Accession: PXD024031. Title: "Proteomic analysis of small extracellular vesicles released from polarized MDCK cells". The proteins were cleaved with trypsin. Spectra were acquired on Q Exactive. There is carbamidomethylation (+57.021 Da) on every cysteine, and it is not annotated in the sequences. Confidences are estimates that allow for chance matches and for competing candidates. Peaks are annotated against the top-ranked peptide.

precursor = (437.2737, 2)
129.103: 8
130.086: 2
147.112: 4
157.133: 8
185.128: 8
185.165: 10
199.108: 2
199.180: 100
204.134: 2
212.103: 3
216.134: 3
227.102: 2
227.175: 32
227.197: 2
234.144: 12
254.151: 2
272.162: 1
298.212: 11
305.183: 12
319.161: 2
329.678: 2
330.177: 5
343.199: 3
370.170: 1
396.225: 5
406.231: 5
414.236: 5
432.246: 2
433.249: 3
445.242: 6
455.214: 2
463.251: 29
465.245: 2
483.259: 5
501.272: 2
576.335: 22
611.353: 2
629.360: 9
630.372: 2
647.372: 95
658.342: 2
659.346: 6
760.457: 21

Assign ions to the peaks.
ion	m/z
y1	147.112
y2	234.144
y3	305.183
y4	406.231
y5	463.251
y6	576.335
y7	647.372
y8	760.457
b2	227.175
b3	298.212
y1-H2O	129.103
y1-NH3	130.086
y2-H2O	216.134
y5-H2O	445.242
y7-H2O	629.360
a2	199.180
internal LA-CO	157.133
internal LA	185.128
internal LGT-H2O	254.151
internal LGT	272.162
internal ALGT	343.199

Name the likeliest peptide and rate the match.
LLALGTASK
Reliability: 0.99

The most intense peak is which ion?
The signal at m/z 199.180 corresponds to a2, namely the first 2 residues (LL), charge 1+, minus CO.

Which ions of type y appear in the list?
y1, y2, y3, y4, y5, y6, y7 and y8.

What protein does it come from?
Laminin subunit alpha-5 (LAMA5, A0A8C0Z4K3), residues 2898 to 2906.

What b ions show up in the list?
b2 and b3.